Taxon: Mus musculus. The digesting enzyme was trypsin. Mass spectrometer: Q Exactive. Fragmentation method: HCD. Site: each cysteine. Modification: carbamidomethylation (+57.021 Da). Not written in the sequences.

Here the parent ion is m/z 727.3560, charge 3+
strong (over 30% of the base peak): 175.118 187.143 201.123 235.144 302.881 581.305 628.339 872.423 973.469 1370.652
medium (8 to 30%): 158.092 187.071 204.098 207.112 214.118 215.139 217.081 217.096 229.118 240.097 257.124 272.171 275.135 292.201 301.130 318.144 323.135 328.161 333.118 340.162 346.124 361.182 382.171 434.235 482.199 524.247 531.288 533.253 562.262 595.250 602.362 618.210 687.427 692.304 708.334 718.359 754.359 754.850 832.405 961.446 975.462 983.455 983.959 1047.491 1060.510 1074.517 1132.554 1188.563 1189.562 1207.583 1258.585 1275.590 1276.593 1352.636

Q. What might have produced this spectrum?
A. ITSEELHYFVQ[+0.9840]NHFTSAR (confidence 90%)

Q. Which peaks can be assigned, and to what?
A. 175.118: y1 | 434.235: y4 | 581.305: y5 | 718.359: y6 | 832.405: y7 | 961.446: y8 | 1060.510: y9 | 1207.583: y10 | 1370.652: y11 | 754.359: y12++ | 983.455: y16++ | 215.139: b2 | 973.469: b8 | 158.092: y1-NH3 | 1189.562: y10-H2O | 1352.636: y11-H2O | 187.143: a2 | 346.124: int. SEE | 983.959: y16++ iso1

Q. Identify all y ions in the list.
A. y1, y4, y5, y6, y7, y8, y9, y10, y11, y12 and y16.